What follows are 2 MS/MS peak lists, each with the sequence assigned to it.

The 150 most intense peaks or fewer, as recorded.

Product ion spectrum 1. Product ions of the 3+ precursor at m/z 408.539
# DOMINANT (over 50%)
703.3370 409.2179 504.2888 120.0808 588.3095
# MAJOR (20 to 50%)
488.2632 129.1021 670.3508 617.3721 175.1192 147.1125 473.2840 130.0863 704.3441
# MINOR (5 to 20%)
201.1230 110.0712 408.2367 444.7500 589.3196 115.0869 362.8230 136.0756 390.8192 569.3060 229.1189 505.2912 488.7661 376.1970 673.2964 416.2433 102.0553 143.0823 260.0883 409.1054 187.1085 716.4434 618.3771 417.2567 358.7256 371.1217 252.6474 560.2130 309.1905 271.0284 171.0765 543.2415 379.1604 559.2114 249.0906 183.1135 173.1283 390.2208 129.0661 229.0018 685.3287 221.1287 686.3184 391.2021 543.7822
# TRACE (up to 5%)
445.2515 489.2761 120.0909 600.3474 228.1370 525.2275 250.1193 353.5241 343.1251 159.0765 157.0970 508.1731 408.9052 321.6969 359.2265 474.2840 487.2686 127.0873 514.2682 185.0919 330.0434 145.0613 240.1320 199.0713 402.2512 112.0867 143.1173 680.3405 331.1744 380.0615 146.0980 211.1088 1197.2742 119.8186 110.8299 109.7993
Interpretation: M(+15.99)TSGDVLSNRK (prob. 99%)
Share of listed intensity explained: 30%
Explained peaks: 112.0867: imm R-NH3, 129.1021: y1-H2O, 130.0863: y1-NH3, 147.1125: y1, 185.0919: b2-CH4SO, 249.0906: b2, 252.6474: y4²⁺, 260.0883: internal SGD, 309.1905: y5²⁺, 358.7256: y6²⁺, 359.2265: y6²⁺+i, 416.2433: y7²⁺, 417.2567: y3, 444.7500: y8²⁺, 445.2515: y8²⁺+i, 487.2686: y4-NH3, 488.2632: y9²⁺, 488.7661: y9²⁺+i, 504.2888: y4, 505.2912: y4+i, 508.1731: b5, 543.2415: b6-CH4SO, 600.3474: y5-NH3, 617.3721: y5, 618.3771: y5+i, 716.4434: y6

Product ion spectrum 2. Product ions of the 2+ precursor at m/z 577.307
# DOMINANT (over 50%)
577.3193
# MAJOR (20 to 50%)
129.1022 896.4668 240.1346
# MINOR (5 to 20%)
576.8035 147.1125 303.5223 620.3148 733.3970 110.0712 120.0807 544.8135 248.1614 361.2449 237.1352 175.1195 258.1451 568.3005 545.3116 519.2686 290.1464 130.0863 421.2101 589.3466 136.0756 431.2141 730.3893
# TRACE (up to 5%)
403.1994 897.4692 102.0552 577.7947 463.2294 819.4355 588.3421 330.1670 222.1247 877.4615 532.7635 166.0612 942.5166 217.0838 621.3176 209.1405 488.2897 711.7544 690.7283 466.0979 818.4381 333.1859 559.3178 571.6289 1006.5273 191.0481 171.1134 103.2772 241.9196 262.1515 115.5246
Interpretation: EKYLTWASR (prob. 98%)
Share of listed intensity explained: 28%
Explained peaks: 102.0552: a1, 136.0756: imm Y, 175.1195: y1, 240.1346: b2-H2O, 258.1451: b2, 262.1515: y2, 333.1859: y3, 403.1994: b3-H2O, 421.2101: b3, 519.2686: y4, 568.3005: precursor-H2O²⁺, 620.3148: y5, 621.3176: y5+i, 733.3970: y6, 896.4668: y7, 897.4692: y7+i

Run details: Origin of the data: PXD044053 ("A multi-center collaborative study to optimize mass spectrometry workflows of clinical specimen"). The material is from Homo sapiens. Protease for the digest: trypsin. MS/MS fragmentation: HCD.